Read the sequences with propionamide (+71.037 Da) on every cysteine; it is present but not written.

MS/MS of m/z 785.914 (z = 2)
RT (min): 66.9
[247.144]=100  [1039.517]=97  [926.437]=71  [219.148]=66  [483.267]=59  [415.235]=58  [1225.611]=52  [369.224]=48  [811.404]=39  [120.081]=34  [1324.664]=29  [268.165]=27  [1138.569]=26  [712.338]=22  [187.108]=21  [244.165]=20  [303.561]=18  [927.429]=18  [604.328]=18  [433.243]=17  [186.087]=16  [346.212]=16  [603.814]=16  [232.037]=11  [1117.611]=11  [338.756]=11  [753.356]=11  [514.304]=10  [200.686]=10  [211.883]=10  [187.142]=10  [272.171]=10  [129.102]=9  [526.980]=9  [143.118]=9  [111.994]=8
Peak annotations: 120.081 is imm. F, 187.108 is internal VS, 219.148 is a2, 247.144 is b2, 272.171 is y2, 346.212 is b3, 369.224 is y3, 415.235 is b4-H2O, 433.243 is b4, 483.267 is y4, 514.304 is b5-H2O, 712.338 is y6, 811.404 is y7, 926.437 is y8, 1039.517 is y9, 1225.611 is y11
Ranking:
* VFVSVLDVNDNPPR, very strong, 99%
Chemical formula: C70H111N19O22 | Intensity explained: 71% | Cleavages seen: 10 of 13 | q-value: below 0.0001 | From protein: Cadherin-related family member 5 (CDHR5, A7E2Z4) | Protein positions: 103-116 | Observed mass: 1569.813 Da | Residues whose order the peaks leave open: V1-F2, N9-D10, P13-R14

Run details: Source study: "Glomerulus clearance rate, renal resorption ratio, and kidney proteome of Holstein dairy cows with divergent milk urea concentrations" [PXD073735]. The material is from Bos taurus. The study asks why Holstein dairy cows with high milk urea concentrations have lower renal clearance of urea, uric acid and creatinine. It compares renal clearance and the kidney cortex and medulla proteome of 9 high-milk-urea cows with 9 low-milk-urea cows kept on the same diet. Recorded for this sample: strain: German Holstein; material: kidney cortex and medulla; medium: total mixed ration, 15% crude protein. The digest was prepared with trypsin. These spectra were measured on Q Exactive HF.